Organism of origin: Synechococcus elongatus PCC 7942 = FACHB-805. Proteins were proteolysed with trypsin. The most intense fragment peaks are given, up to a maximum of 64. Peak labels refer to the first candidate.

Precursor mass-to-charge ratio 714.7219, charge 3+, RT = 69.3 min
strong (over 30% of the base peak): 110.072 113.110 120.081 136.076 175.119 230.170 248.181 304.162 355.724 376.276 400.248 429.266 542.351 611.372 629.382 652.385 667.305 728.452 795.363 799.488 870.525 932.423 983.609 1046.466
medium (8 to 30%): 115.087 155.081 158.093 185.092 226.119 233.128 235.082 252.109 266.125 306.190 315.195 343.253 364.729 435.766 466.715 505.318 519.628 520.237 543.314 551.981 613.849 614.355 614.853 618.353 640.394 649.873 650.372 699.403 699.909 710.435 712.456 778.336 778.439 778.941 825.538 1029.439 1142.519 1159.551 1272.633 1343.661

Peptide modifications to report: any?
Yes, as follows: a TMT 6/10/11-plex tag on the N-terminus.

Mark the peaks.
175.119 (y1 +R), 304.162 (y2 +E), 520.237 (y4 +SE), 667.305 (y5 +F), 795.363 (y6 +Q), 932.423 (y7 +H), 466.715 (y7 2+), 1046.466 (y8 +N), 1159.551 (y9 +L), 1272.633 (y10 +L), 1343.661 (y11 +A), 429.266 (b3 +[+229.1629]-AGA), 542.351 (b4 +I), 629.382 (b5 +S), 728.452 (b6 +V), 799.488 (b7 +A), 870.525 (b8 +A), 983.609 (b9 +L), 158.093 (y1-NH3), 252.109 (y4-NH3 2+), 778.336 (y6-NH3), 1029.439 (y8-NH3), 1142.519 (y9-NH3), 611.372 (b5-H2O), 710.435 (b6-H2O), 266.125 (internal HQ), 110.072 (Imm-H), 120.081 (Imm-F), 230.170 (cleaved tag)

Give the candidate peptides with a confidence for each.
[+229.1629]-AGAISVAALLNHQFSEER - 0.99

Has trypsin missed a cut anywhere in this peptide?
None.

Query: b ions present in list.
b3, b4, b5, b6, b7, b8 and b9.

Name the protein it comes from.
Protein splicing (Intein) site (Synpcc7942_1609, Q31MT0), residues 814 to 831 (shared; other genes: 1).